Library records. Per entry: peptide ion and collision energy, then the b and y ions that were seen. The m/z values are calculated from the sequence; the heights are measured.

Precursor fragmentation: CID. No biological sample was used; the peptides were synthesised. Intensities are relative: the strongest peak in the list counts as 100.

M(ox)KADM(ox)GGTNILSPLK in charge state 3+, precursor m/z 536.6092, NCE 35
174.091 1 b3 2+
179.128 3 y3 2+
222.644 1 y4 2+
231.604 3 b4 2+
260.197 11 y2
276.138 9 b2
279.186 9 y5 2+
305.122 4 b5 2+
333.633 5 b6 2+
347.175 8 b3
357.250 12 y3
362.144 17 b7 2+
412.667 11 b8 2+
444.282 61 y4
462.202 22 b4
469.689 14 b9 2+
471.785 23 y9 2+
526.231 100 b10 2+
557.366 56 y5
573.813 6 y11 2+
582.773 11 b11 2+
626.289 19 b12 2+
631.326 12 y12 2+
666.259 23 b6
666.845 23 y13 2+
670.450 11 y6
674.815 37 b13 2+
723.280 42 b7
730.893 21 y14 2+
731.357 62 b14 2+
784.493 5 y7
824.328 3 b8
885.540 2 y8
938.371 1 b9
942.562 3 y9
999.583 1 y10
1051.455 9 b10
1164.539 1 b11
1332.683 1 y13
1348.624 1 b13

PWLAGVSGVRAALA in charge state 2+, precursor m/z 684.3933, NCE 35
203.139 1 y2
274.176 1 y3
284.139 12 b2
329.206 1 y7 2+
345.213 1 y4
397.223 10 b3
422.256 1 y9 2+
468.261 7 b4
486.285 2 y11 2+
501.314 5 y5
512.290 4 b10 2+
525.282 6 b5
547.809 6 b11 2+
583.327 16 b12 2+
600.383 4 y6
624.350 14 b6
635.867 4 y13 2+
639.870 100 b13 2+
657.404 13 y7
711.382 5 b7
744.436 22 y8
768.404 2 b8
843.505 5 y9
867.472 4 b9
900.526 18 y10
971.563 16 y11
1023.573 3 b10
1084.647 14 y12
1094.611 1 b11
1165.648 13 b12
1270.727 1 y13
1278.732 1 b13

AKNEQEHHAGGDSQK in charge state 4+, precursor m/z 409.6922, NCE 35
138.089 1 y2 2+
147.113 4 y1
181.605 1 y3 2+
200.139 4 b2
222.116 2 b4 2+
239.119 1 y4 2+
267.128 1 y8 3+
275.171 2 y2
279.800 1 b7 3+
286.145 1 b5 2+
296.140 3 y6 2+
312.814 7 y9 3+
314.182 100 b3
325.486 1 b8 3+
331.659 40 y7 2+
349.165 2 b9 3+
350.667 1 b6 2+
355.828 1 y10 3+
362.203 14 y3
368.172 10 b10 3+
398.515 6 y11 3+
400.188 14 y8 2+
425.522 12 b12 3+
441.529 1 y12 3+
443.225 5 b4
454.532 4 b13 3+
468.718 15 y9 2+
477.230 3 y4
479.543 29 y13 3+
487.726 20 b8 2+
522.241 11 y14 3+
523.244 6 b9 2+
533.239 7 y10 2+
534.252 8 y5
551.755 1 b10 2+
591.273 9 y6
637.779 5 b12 2+
662.310 5 y7
681.295 6 b13 2+
700.326 1 b6
799.369 1 y8
837.385 1 b7
936.428 1 y9

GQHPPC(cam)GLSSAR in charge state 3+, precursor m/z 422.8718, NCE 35
162.077 1 b3 2+
167.098 4 y3 2+
175.119 42 y1
186.087 20 b2
210.603 21 b4 2+
210.614 21 y4 2+
246.156 19 y2
259.130 9 b5 2+
267.156 55 y5 2+
323.146 33 b3
333.188 67 y3
339.145 48 b6 2+
367.656 30 b7 2+
375.682 22 y7 2+
420.199 14 b4
420.220 14 y4
424.198 2 b8 2+
424.208 2 y8 2+
467.714 45 b9 2+
472.735 65 y9 2+
511.230 15 b10 2+
517.252 11 b5
533.304 49 y5
541.264 61 y10 2+
546.748 19 b11 2+
590.326 100 y6
677.282 18 b6
734.304 21 b7
750.356 6 y7
847.388 9 b8
847.409 9 y8
934.420 1 b9

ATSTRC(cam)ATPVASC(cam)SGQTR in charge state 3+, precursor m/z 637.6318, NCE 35
231.127 2 y4 2+
259.140 2 b5 2+
260.124 1 b3
276.167 8 y2
354.658 14 y6 2+
361.172 3 b4
374.674 3 b7 2+
398.174 14 y7 2+
404.225 6 y3
425.198 30 b8 2+
433.693 21 y8 2+
461.247 22 y4
473.724 10 b9 2+
483.227 10 y9 2+
517.273 7 b5
523.258 64 b10 2+
531.753 100 y10 2+
548.279 77 y5
558.777 93 b11 2+
582.277 14 y11 2+
602.293 94 b12 2+
617.796 39 y12 2+
677.304 4 b6
682.308 48 b13 2+
697.811 8 y13 2+
708.309 48 y6
725.824 23 b14 2+
748.341 17 b7
754.335 12 b15 2+
795.341 54 y7
818.364 27 b16 2+
826.386 4 y15 2+
849.388 62 b8
866.378 38 y8
868.888 18 b17 2+
869.902 11 y16 2+
920.425 6 y17 2+
946.441 3 b9
965.447 4 y9
1045.510 14 b10
1062.500 17 y10
1116.547 9 b11
1163.547 1 y11
1203.579 4 b12
1394.615 1 y13
1550.716 1 y14

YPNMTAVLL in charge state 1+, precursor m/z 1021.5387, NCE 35
344.254 1 y3
375.166 3 b3
415.292 1 y4
506.207 7 b4
516.339 2 y5
607.254 7 b5
647.380 1 y6
678.292 27 b6
761.423 2 y7
777.360 92 b7
858.475 2 y8
890.444 100 b8

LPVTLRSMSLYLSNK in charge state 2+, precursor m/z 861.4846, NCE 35
261.156 5 y2
310.213 3 b3
348.188 24 y3
384.242 10 b7 2+
411.260 4 b4
461.272 20 y4
478.250 5 y8 2+
493.279 4 b9 2+
524.344 2 b5
549.821 5 b10 2+
624.335 26 y5
631.352 10 b11 2+
656.358 9 y11 2+
680.445 17 b6
687.894 8 b12 2+
706.882 7 y12 2+
731.410 6 b13 2+
737.419 12 y6
756.416 24 y13 2+
767.477 11 b7
788.432 20 b14 2+
804.943 26 y14 2+
824.451 20 y7
898.518 19 b8
955.492 7 y8
985.550 24 b9
1042.524 12 y9
1098.634 62 b10
1198.625 6 y10
1261.697 62 b11
1311.709 100 y11
1374.781 55 b12
1412.757 7 y12
1461.813 27 b13
1511.825 6 y13
1575.856 14 b14
1608.878 1 y14

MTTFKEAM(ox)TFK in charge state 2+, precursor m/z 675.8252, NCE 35
233.095 8 b2
294.181 7 y2
307.154 1 y5 2+
334.143 5 b3
395.229 11 y3
405.197 3 b7 2+
435.723 13 y7 2+
481.212 9 b4
509.257 14 y8 2+
529.238 7 b9 2+
542.264 14 y4
559.781 100 y9 2+
602.772 6 b10 2+
609.307 11 b5
610.305 47 y10 2+
613.301 42 y5
738.349 17 b6
742.344 90 y6
809.386 10 b7
870.439 66 y7
956.422 9 b8
1017.507 37 y8
1057.469 11 b9
1118.555 21 y9
1204.538 20 b10
1219.603 6 y10